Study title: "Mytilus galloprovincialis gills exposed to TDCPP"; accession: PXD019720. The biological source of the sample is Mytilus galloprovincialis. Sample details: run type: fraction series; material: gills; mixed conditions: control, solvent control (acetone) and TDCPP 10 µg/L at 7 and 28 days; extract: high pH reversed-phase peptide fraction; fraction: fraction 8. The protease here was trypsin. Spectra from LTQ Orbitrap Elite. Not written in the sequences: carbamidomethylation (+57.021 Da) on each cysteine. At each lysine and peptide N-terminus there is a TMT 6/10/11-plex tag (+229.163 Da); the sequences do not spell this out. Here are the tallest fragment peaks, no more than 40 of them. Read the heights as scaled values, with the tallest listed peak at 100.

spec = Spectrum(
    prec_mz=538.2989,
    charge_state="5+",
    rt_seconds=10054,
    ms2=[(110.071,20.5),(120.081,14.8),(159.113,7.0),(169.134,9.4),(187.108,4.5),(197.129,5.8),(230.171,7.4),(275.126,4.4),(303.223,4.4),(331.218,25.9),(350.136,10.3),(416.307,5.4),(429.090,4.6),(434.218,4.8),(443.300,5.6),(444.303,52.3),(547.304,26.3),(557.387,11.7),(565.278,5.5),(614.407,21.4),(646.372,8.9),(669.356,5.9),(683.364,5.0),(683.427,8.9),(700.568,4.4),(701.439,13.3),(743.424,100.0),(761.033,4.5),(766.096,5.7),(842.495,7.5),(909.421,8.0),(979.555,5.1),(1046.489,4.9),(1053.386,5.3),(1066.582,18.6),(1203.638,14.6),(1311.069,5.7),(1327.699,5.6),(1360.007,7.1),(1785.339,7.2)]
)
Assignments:
immonium H 110.071
immonium F 120.081
SV-CO internal 159.113
VP-CO internal 169.134
SV internal 187.108
VP internal 197.129
intact tag 230.171
HH internal 275.126
a1 303.223
b1 331.218
SDF internal 350.136
a2 416.307
y3 434.218
b2 444.303
y4 547.304
b3 557.387
b4 614.407
y5 646.372
b5-H2O 683.427
b5 701.439
y6 743.424
y7 842.495
y8 979.555
y9 1066.582
y10 1203.638
Candidate sequences:
1. TLLGSVSDFVVHHSHVPVLVCR, confident, 99%
Molecular formula: C118[13C]4H196N33[15N]O32S | Cleavages seen: 13 of 21 | Measured neutral mass: 2686.458 Da | Order taken from the database: V6-H12, V20-R22